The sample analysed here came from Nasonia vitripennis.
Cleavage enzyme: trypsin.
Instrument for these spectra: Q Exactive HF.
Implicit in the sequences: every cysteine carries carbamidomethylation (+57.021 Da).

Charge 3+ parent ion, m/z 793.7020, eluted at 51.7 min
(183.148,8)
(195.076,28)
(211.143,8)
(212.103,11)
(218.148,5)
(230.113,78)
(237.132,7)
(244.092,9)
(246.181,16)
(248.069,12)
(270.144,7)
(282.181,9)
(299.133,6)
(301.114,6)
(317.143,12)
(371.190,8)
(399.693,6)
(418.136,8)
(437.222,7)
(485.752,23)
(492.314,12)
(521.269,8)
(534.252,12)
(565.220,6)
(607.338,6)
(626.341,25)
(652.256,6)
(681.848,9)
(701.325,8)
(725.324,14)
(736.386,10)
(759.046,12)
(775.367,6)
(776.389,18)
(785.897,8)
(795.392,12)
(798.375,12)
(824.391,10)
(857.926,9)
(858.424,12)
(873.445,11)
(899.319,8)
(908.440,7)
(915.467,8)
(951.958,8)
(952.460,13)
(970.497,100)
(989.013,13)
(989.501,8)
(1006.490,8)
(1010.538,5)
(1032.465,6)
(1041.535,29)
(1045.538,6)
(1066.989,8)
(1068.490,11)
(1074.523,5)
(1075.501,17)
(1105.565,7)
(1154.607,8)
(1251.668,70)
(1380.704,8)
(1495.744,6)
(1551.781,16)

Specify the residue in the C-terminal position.
K, that is, lysine.

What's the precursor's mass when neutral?
M = (m/z − 1.00728) × 3 = 2378.084 Da.

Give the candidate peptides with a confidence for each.
TQSCSTYGNEPLAPHEDFVVK (prob. 99%)

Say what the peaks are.
183.148 -> PL-CO internal, 211.143 -> PL internal, 212.103 -> b2-H2O, 230.113 -> b2, 244.092 -> NE internal, 246.181 -> y2, 248.069 -> SC internal, 282.181 -> PLA internal, 299.133 -> b3-H2O, 301.114 -> GNE internal, 317.143 -> b3, 437.222 -> y7++, 485.752 -> y8++, 492.314 -> y4, 521.269 -> y9++, 607.338 -> y5, 626.341 -> y11++, 681.848 -> y12-H2O++, 725.324 -> PHEDFV internal, 736.386 -> y6, 776.389 -> y14++, 857.926 -> y15++, 858.424 -> y15++ iso1, 873.445 -> y7, 908.440 -> y16++, 951.958 -> y17++, 952.460 -> y17++ iso1, 970.497 -> y8, 1041.535 -> y9, 1066.989 -> y19-NH3++, 1075.501 -> y19++, 1154.607 -> y10, 1251.668 -> y11, 1380.704 -> y12, 1551.781 -> y14

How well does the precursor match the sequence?
The mass error is -0.3 ppm, as the calculated m/z is 793.7022.

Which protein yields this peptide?
Oxidation resistance protein 1 (A0A7M7M1R0), residues 1267 to 1287 (shared; other genes: 16).